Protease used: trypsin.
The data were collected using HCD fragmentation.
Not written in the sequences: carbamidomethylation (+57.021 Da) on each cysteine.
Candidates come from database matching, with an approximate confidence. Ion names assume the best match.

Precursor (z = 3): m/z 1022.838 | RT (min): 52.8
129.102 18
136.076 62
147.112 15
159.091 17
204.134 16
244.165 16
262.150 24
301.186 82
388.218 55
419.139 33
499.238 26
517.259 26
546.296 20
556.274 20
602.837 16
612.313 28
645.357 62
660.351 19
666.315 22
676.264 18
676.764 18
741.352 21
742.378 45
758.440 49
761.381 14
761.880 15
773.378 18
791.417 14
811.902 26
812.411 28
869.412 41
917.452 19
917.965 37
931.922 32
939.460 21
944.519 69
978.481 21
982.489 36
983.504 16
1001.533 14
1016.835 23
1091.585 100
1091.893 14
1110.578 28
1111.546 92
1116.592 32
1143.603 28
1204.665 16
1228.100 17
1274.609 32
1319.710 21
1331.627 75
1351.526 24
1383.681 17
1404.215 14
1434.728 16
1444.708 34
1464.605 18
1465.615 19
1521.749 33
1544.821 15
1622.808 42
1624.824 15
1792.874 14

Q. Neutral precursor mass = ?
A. 3065.492 Da [(m/z − 1.00728) × 3].

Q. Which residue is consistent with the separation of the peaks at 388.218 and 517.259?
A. The spacing of 129.041 matches glutamate (E), whose residue mass is 129.043.

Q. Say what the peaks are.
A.
- 147.112: y1 +K
- 204.134: y2 +G
- 301.186: y3 +P
- 388.218: y4 +S
- 517.259: y5 +E
- 645.357: y6 +K
- 758.440: y7 +L
- 944.519: y8 +W
- 1091.585: y9 +F
- 546.296: y9^2+
- 1204.665: y10 +I
- 602.837: y10^2+
- 1319.710: y11 +D
- 660.351: y11^2+
- 1434.728: y12 +D
- 1521.749: y13 +S
- 761.381: y13^2+
- 1622.808: y14 +T
- 811.902: y14^2+
- 978.481: y17^2+ +YGI
- 1228.100: y22^2+
- 612.313: b5
- 741.352: b6 +E
- 869.412: b8 +GA
- 982.489: b9 +L
- 1111.546: b10 +E
- 556.274: b10^2+
- 1274.609: b11 +Y
- 1331.627: b12 +G
- 666.315: b12^2+
- 1444.708: b13 +I
- 773.378: b14^2+ +T
- 931.922: b17^2+ +SDD
- 1383.681: b24^2+
- 129.102: y1-18
- 1016.835: precursor-18^3+
- 419.139: internal TSDD
- 136.076: immonium Y
- 159.091: immonium W
- 761.880: y13^2+ isotope
- 812.411: y14^2+ isotope

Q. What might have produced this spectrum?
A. YPTHIEGALEYGITSDDIFWLKESPGK 99%

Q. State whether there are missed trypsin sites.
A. Missed after K22; count 1.

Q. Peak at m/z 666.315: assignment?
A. At m/z 666.315 the ion is b12^2+, which denotes the first 12 residues (YPTHIEGALEYG), charge 2+.

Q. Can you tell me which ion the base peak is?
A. The ion observed at m/z 1091.585 is y9. It represents the last 9 residues (FWLKESPGK), charge 1+.